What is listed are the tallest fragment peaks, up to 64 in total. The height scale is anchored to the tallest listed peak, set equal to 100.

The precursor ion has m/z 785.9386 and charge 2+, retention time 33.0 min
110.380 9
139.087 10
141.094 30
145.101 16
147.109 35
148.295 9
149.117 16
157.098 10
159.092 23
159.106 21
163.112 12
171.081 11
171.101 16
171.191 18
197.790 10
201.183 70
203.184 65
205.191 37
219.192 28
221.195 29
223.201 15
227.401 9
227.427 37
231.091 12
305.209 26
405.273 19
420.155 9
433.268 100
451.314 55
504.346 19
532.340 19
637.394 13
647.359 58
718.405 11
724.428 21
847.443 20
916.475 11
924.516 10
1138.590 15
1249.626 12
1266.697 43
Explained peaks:
m/z 451.314: y1 +K[+304.2054]
m/z 637.394: y2 +W
m/z 724.428: y3 +S
m/z 924.516: y5 +AE
m/z 1138.590: y7 +VD
m/z 433.268: b1 +[+304.2054]-Q
m/z 532.340: b2 +V
m/z 647.359: b3 +D
m/z 718.405: b4 +A
m/z 847.443: b5 +E
m/z 916.475: b6-H2O
m/z 405.273: a1
m/z 504.346: a2
m/z 159.092: Imm-W
m/z 305.209: intact tag
Peptide candidates:
1. [+304.2054]-QVDAESWK[+304.2054] [firm]
Modified residues: an iTRAQ 8-plex tag on the N-terminus and an iTRAQ 8-plex tag on K8
Molecular formula: C56[13C]14H111N17[15N]2O21
Calculated monoisotopic mass: 1569.8612 Da
Mass error: +0.9 ppm
Intensity explained: 42%
Neutral mass: 1569.863 Da

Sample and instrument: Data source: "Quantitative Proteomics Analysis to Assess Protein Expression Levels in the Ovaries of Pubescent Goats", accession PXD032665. Organism: Capra hircus. Experimental condition: strain: Anhui white goat; material: ovary; itraq mix: prepubertal and pubertal ovaries. The digesting enzyme was trypsin. Spectrometer: Q Exactive HF.